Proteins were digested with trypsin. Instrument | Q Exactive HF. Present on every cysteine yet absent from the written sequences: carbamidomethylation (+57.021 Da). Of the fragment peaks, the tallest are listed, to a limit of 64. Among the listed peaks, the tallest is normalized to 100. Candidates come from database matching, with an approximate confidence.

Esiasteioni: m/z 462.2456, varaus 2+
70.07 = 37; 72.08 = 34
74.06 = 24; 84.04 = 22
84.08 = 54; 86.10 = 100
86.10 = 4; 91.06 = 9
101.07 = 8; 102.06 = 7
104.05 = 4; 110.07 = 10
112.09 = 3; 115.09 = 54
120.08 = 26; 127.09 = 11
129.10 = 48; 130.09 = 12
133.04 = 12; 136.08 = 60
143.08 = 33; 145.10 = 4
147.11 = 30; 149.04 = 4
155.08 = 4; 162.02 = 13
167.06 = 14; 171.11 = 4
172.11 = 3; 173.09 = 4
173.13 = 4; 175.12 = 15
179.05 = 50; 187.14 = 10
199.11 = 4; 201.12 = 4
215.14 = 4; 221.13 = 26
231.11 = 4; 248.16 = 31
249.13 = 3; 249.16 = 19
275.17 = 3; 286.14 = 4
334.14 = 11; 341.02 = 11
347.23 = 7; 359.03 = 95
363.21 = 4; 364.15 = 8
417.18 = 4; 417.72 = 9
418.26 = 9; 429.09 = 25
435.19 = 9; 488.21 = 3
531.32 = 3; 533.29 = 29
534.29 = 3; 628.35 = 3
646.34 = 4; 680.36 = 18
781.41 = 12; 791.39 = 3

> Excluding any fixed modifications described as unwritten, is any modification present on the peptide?
No reportable modification.

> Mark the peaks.
147.11 is y1 +K | 248.16 is y2 +T | 347.23 is y3 +V | 418.26 is y4 +A | 533.29 is y5 +D | 680.36 is y6 +F | 781.41 is y7 +T | 143.08 is b2 +AA | 129.10 is y1-H2O | 130.09 is y1-NH3 | 201.12 is y4-NH3²⁺ | 417.72 is y8-H2O²⁺ | 488.21 is b5-H2O | 115.09 is a2 | 286.14 is int. DAV | 334.14 is int. FDA | 364.15 is int. TFD | 435.19 is int. ATFD | 72.08 is Imm-V | 74.06 is Imm-T | 84.08 is Imm-K-NH3 | 120.08 is Imm-F

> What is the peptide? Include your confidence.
{"AATFDAVTK": "very strong"}

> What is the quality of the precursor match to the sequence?
Calculation gives m/z 462.2453, hence an error of +0.7 ppm.

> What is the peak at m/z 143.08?
The peak at m/z 143.08 comes from b2, that is, the first 2 residues (AA), charge 1+.